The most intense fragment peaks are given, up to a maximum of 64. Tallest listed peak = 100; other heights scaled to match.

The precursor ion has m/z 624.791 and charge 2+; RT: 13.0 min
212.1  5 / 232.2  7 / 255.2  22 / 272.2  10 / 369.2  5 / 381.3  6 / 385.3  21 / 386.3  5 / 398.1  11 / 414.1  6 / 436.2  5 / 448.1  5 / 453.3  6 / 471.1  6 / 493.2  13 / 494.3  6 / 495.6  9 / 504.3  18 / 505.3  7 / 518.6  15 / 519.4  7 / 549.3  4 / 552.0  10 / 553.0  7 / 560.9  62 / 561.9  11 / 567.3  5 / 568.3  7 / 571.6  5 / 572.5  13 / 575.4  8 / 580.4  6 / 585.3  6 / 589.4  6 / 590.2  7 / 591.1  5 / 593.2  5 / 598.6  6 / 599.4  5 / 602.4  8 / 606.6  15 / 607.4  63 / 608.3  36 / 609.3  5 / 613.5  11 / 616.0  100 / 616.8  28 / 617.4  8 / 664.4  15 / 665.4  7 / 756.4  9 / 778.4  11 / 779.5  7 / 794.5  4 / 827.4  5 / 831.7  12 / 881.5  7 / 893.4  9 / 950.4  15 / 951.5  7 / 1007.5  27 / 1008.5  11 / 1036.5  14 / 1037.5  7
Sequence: GALGGDNGNGGFGR
Confidence: 0.99
PTMs: none | Monoisotopic mass: 1247.5643 Da | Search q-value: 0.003 | From protein: Hypothetical_protein (LINF_340018500, A0A6L0XZH3) | Residues: 118-131 | Stretches of unproven order: G1-A2, G11-F12, G13-R14
Fragment assignments: [(616.0, "parent-H2O^2+"), (607.4, "y6"), (560.9, "y12^2+"), (1007.5, "y11"), (504.3, "y11^2+"), (664.4, "y7"), (950.4, "y10"), (493.2, "y5"), (778.4, "y8"), (1008.5, "y11 isotope"), (552.0, "y12-H2O^2+"), (893.4, "y9"), (756.4, "b9"), (665.4, "y7 isotope"), (779.5, "y8 isotope"), (568.3, "b7-NH3"), (232.2, "y2"), (951.5, "y10 isotope"), (471.1, "b6"), (589.4, "y6-H2O"), (585.3, "b7"), (453.3, "b6-H2O"), (436.2, "y4"), (567.3, "b7-H2O")]

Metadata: organism=Leishmania infantum. Affinity purification–mass spectrometry was used to define the interactomes of the Cullin-1-RING ligase components SKP1 and CUL1 in Leishmania infantum promastigotes. Lines expressing endogenously tagged 3xmyc-mCherry::SKP1 or 3xmyc-mCherry::CUL1 (three replicates each) were immunoprecipitated with anti-myc beads and compared to the untagged parental Cas9 T7 line (two replicates) as a negative control. Recorded for this sample: material: promastigote cells; genotype: 3xmyc-mCherry::SKP1 tagged; treatment: anti-myc pull-down, bait SKP1; extract: anti-myc immunoprecipitate, on-bead tryptic digest. The protease here was trypsin. These are CID spectra acquired on LTQ Orbitrap Velos. Fragments were measured at unit resolution, so match them within 0.5 m/z.